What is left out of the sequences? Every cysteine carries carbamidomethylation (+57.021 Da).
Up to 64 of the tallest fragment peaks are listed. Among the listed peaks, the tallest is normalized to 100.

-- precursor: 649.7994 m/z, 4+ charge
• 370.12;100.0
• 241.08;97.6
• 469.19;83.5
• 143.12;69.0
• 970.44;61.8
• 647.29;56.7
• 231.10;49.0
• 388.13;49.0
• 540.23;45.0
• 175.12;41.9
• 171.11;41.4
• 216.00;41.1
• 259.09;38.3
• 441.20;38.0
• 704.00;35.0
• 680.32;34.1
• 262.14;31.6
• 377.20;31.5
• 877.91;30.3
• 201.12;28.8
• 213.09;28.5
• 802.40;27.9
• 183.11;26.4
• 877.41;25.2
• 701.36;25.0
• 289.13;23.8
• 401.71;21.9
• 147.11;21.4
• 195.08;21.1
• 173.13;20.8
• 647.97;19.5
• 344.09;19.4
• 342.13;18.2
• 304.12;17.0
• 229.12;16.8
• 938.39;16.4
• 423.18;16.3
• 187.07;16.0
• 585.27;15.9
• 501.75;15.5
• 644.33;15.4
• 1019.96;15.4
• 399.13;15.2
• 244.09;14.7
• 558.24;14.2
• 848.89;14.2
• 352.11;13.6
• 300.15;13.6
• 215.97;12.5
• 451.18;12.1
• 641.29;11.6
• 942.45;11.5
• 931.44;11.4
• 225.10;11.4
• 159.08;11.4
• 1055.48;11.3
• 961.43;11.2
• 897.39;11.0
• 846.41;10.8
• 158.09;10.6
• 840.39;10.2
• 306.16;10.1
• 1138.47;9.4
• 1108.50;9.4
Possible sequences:
1) EEEVAVGEGPGPRGDDAETGPREDK (very high)
Modifications: none
Monoisotopic mass: 2595.1685 Da
Share of listed intensity explained: 68%
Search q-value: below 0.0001
Residues whose order the peaks leave open: G7-E8, P10-D16, P21-E23
Fragment assignments: 143.12 (VA-CO internal), 147.11 (y1), 159.08 (TG internal), 171.11 (VA internal), 187.07 (GE internal), 201.12 (EV-CO internal), 229.12 (EV internal), 231.10 (a2), 241.08 (b2-H2O), 244.09 (GEG internal), 259.09 (b2), 262.14 (y2), 300.15 (EVA internal), 370.12 (b3-H2O), 388.13 (b3), 401.71 (y7++), 469.19 (b4-H2O), 501.75 (y9++), 540.23 (b5-H2O), 558.24 (b5), 585.27 (y17+++), 644.33 (y5), 647.29 (y19+++), 680.32 (y20+++), 701.36 (y6), 704.00 (y21+++), 802.40 (y7), 840.39 (y16-NH3++), 848.89 (y16++), 877.41 (y17++), 877.91 (y17++ isotope), 931.44 (y8), 961.43 (y19-H2O++), 970.44 (y19++), 1055.48 (y21++)

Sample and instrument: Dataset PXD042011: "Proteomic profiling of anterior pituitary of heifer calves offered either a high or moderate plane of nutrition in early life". The sample was sourced from Bos taurus. Sample conditions: material: anterior pituitary; time: 21 weeks of age. Proteolysis was carried out with trypsin. Tandem mass spectra were obtained on Q Exactive HF by means of HCD fragmentation.